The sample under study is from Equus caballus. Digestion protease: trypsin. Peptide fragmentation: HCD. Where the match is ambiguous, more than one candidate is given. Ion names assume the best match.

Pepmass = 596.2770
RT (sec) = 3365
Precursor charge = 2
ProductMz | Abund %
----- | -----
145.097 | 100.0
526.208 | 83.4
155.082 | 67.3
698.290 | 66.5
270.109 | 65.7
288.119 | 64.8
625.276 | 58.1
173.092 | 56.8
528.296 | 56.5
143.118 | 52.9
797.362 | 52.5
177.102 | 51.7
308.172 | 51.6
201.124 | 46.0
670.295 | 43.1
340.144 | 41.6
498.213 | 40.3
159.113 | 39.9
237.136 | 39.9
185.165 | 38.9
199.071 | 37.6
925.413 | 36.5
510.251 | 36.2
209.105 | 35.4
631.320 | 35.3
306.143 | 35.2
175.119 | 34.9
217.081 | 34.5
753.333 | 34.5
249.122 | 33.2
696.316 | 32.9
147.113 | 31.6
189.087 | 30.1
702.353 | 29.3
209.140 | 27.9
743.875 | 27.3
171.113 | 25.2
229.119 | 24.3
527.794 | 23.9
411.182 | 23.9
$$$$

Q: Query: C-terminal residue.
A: The residue is threonine (T).

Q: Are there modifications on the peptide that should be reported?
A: Modifications to report: none.

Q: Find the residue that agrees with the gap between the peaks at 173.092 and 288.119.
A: Observed difference: 115.027. Matching residue: aspartate (D). Residue mass: 115.027.

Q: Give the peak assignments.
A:
m/z 145.097: a2
m/z 155.082: b2-H2O
m/z 173.092: b2
m/z 249.122: y2-H2O
m/z 270.109: b3-H2O
m/z 288.119: b3
m/z 306.143: y3-H2O
m/z 308.172: int. AHV
m/z 340.144: int. MAH
m/z 411.182: int. AMAH
m/z 631.320: y6
m/z 670.295: a7
m/z 698.290: b7
m/z 702.353: y7
m/z 797.362: b8
m/z 925.413: b10

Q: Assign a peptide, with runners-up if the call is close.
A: ATDAMAHVAGFT
Confidence: near certain, 99%